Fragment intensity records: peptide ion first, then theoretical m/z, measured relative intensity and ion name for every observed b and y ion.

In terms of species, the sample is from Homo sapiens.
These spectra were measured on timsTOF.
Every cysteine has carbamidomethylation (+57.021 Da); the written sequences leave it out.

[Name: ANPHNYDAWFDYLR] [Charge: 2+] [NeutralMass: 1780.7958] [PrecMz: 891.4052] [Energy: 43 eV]
m/z	Relative intensity	assignment
283.140	70.9	b3
420.199	53.6	b4
451.266	74.6	y3
534.242	41.8	b5
566.293	100.0	y4
697.305	50.9	b6
713.362	80.9	y5
883.369	46.4	b8
899.441	77.3	y6
970.478	46.4	y7
1085.505	38.2	y8
1248.568	42.7	y9
1607.691	48.2	b13
$$$$

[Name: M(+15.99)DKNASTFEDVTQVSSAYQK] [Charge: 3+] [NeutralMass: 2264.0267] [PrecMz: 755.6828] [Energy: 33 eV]
m/z	Relative intensity	assignment
509.272	57.5	y4
576.245	53.1	b5
578.235	77.9	b10++
596.304	42.5	y5
663.277	48.7	b6
683.336	76.1	y6
751.362	100.0	y13++
782.404	52.2	y7
791.856	92.9	b14++
914.407	68.2	b17++
1011.511	55.8	y9
1155.462	71.7	b10
1225.606	82.3	y11
$$$$

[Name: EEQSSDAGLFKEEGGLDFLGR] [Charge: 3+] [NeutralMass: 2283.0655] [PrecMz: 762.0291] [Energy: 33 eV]
m/z	Relative intensity	assignment
387.151	56.7	b3
492.293	37.8	y4
596.778	17.6	b11++
607.320	42.6	y5
610.817	22.3	y11++
661.299	46.6	b12++
676.242	26.3	b6
684.351	51.4	y12++
740.893	18.9	y13++
769.404	100.0	y14++
777.425	46.6	y7
804.923	35.8	y15++
834.447	58.8	y8
862.436	58.8	y16++
905.952	42.6	y17++
949.468	42.6	y18++
1013.497	50.7	y19++
1092.532	35.8	y10
1220.627	42.6	y11
$$$$

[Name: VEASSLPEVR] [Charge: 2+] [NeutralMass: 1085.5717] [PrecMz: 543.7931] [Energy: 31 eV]
m/z	Relative intensity	assignment
274.187	96.0	y2
500.283	100.0	y4
613.367	58.4	y5
700.399	49.7	y6
787.431	30.9	y7
858.468	36.2	y8
912.467	53.0	b9
987.511	32.9	y9
$$$$

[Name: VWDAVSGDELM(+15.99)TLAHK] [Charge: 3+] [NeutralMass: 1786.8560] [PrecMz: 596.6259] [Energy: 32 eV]
m/z	Relative intensity	assignment
284.172	77.4	y2
286.155	50.8	b2
401.182	95.2	b3
415.234	36.3	y7++
468.293	100.0	y4
472.219	37.1	b4
569.341	64.5	y5
571.287	52.4	b5
609.295	46.8	y11++
658.829	97.6	y12++
716.376	89.5	y6
829.460	54.1	y7
844.901	59.7	y15++
959.411	53.2	b9
1073.530	33.9	y9
1130.551	28.2	y10
1217.583	31.4	y11
$$$$

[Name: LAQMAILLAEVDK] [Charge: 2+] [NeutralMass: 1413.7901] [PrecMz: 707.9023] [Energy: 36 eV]
m/z	Relative intensity	assignment
361.208	90.5	y3
490.251	31.0	y4
561.288	67.9	y5
674.372	100.0	y6
787.456	63.1	y7
900.540	72.6	y8
971.577	34.5	y9
1230.676	51.2	y11
$$$$

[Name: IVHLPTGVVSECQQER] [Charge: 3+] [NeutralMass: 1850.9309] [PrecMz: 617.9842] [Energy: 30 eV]
m/z	Relative intensity	assignment
304.162	53.8	y2
350.219	69.7	b3
409.250	29.0	b8++
432.220	22.8	y3
463.303	53.8	b4
468.696	66.9	y7++
518.230	53.8	y8++
560.279	33.1	y4
718.425	17.2	b7
720.309	100.0	y5
817.493	43.5	b8
849.352	31.7	y6
916.561	18.6	b9
936.384	35.2	y7
1035.452	13.8	y8
$$$$

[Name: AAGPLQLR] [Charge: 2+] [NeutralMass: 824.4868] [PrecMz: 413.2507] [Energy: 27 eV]
m/z	Relative intensity	assignment
200.103	44.7	b3
416.262	94.7	y3
529.346	100.0	y4
626.398	48.5	y5
683.420	37.0	y6
754.457	26.0	y7
$$$$

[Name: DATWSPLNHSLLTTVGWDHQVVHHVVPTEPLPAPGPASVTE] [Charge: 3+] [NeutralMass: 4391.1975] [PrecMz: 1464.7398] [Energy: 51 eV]
m/z	Relative intensity	assignment
757.373	40.2	y8
771.367	68.8	b7
828.410	41.8	y9
925.463	41.0	y10
1222.585	59.0	b11
1229.611	27.9	b22++
1465.738	100.0	b26++
$$$$

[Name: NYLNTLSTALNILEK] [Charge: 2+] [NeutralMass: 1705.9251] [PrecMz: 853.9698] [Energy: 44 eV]
m/z	Relative intensity	assignment
278.114	63.5	b2
389.239	67.3	y3
391.198	100.0	b3
502.324	59.6	y4
505.241	27.9	b4
606.288	61.5	b5
616.366	44.2	y5
729.451	54.8	y6
800.488	66.4	y7
901.535	55.8	y8
978.489	78.9	b9
988.567	73.1	y9
1101.651	58.6	y10
1202.699	21.2	y11
1316.742	97.1	y12
$$$$

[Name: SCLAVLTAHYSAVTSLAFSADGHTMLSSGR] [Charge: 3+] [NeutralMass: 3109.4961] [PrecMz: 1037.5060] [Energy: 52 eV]
m/z	Relative intensity	assignment
432.191	55.3	b4
531.260	64.9	b5
566.264	100.0	y11++
637.814	71.3	b12++
644.344	53.2	b6
650.329	91.5	y6
683.314	86.2	y13++
718.833	43.6	y14++
737.872	78.7	b14++
751.377	53.2	y7
781.388	87.3	b15++
945.457	60.6	y9
953.487	52.1	b9
1116.551	33.0	b10
1218.553	28.7	y12
1274.620	64.9	b12
1290.629	88.3	y25++
1365.622	10.6	y13
$$$$